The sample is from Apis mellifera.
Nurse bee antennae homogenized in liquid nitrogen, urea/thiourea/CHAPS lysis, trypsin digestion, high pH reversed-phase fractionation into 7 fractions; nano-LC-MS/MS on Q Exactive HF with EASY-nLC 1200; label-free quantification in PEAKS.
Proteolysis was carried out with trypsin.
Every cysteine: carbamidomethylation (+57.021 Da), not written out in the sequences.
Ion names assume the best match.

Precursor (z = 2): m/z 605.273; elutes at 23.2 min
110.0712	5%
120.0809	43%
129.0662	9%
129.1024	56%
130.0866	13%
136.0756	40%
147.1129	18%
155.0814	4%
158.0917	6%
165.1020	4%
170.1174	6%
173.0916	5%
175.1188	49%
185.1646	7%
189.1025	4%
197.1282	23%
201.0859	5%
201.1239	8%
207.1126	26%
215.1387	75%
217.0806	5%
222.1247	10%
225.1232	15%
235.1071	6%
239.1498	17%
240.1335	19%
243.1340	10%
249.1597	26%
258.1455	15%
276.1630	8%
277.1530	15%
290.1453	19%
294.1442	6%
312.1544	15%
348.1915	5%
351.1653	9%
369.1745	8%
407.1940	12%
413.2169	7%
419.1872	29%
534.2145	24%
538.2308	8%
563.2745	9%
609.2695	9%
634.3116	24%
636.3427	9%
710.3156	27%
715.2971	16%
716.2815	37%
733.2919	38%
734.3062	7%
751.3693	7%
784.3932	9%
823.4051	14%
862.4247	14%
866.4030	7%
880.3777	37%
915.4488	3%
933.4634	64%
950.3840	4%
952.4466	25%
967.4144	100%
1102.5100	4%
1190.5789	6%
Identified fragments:
* 175.1188 = y1 +R
* 290.1453 = y2 +D
* 419.1872 = y3 +E
* 534.2145 = y4 +D
* 880.3777 = y7 +FQA
* 967.4144 = y8 +S
* 243.1340 = b2 +EL
* 158.0917 = y1-NH3
* 715.2971 = y6-H2O
* 716.2815 = y6-NH3
* 950.3840 = y8-NH3
* 225.1232 = b2-H2O
* 312.1544 = b3-H2O
* 215.1387 = a2
* 201.1239 = internal LS
* 207.1126 = internal SF-CO
* 235.1071 = internal SF
* 348.1915 = internal LSF
* 120.0809 = F immonium
Sequence: ELSFQADEDR
Certainty: 99%
Modified residues: none; Elemental formula: C50H76N14O21; Share of listed intensity explained: 45%; Bonds covered: 6 of 9; Taxon: Apis mellifera; Residues the ladder does not order: E1-L2, F4-A6
Another precursor seems to contribute: QKELTAMMEK (2+), giving y1 147.1129, y3 407.1940, y5 609.2695, y6 710.3156, y7 823.4051, y8 952.4466